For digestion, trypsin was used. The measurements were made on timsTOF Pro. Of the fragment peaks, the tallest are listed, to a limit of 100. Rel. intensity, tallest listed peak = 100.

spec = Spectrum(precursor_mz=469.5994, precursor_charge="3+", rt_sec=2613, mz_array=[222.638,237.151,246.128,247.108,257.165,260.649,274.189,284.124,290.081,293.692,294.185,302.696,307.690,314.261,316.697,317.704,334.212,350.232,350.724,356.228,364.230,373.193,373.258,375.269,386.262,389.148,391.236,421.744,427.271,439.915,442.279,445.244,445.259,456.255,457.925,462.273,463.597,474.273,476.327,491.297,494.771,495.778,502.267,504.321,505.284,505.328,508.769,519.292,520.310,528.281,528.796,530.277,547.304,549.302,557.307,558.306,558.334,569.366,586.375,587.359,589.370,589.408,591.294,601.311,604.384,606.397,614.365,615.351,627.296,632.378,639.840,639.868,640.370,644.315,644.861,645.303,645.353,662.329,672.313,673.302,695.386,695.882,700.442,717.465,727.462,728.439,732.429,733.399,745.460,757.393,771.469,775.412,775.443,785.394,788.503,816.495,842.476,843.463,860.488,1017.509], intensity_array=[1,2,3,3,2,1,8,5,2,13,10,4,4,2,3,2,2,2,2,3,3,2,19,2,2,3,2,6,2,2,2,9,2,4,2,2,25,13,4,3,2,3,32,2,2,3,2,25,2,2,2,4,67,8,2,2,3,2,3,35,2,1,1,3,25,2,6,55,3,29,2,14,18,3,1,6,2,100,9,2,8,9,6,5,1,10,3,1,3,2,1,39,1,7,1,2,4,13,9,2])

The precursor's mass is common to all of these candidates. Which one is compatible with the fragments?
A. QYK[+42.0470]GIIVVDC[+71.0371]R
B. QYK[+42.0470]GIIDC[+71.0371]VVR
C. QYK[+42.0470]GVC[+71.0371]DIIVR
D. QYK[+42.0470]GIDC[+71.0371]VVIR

B: QYK[+42.0470]GIIDC[+71.0371]VVR.

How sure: high, 90%
Peak labels: b3-18(2+) 222.64, y2-17 257.17, y2 274.19, int DC[+71.0371] 290.08, b5-18(2+) 307.69, b5(2+) 316.70, int YK[+42.0470] 334.21, y3-17 356.23, b6-18(2+) 364.23, int C[+71.0371]VV 373.19, y3 373.26, int DC[+71.0371]V 389.15, int YK[+42.0470]G 391.24, b7-18(2+) 421.74, b3-17 445.24, b3 462.27, prec-18(3+) 463.60, a4 491.30, b4-17 502.27, int YK[+42.0470]GI 504.32, b8-18(2+) 508.77, b4 519.29, y4-17 530.28, y4 547.30, b9-18(2+) 558.31, y9(2+) 558.33, a5 604.38, b5-18 614.37, b5-17 615.35, b5 632.38, y10(2+) 639.87, y10(2+) iso1 640.37, y5-18 644.32, y5-17 645.30, y5 662.33, a6 717.47, b6-17 728.44, b6 745.46, y6-18 757.39, y6 775.41, b7-18 842.48, b7-17 843.46, b7 860.49, b8-17 1017.51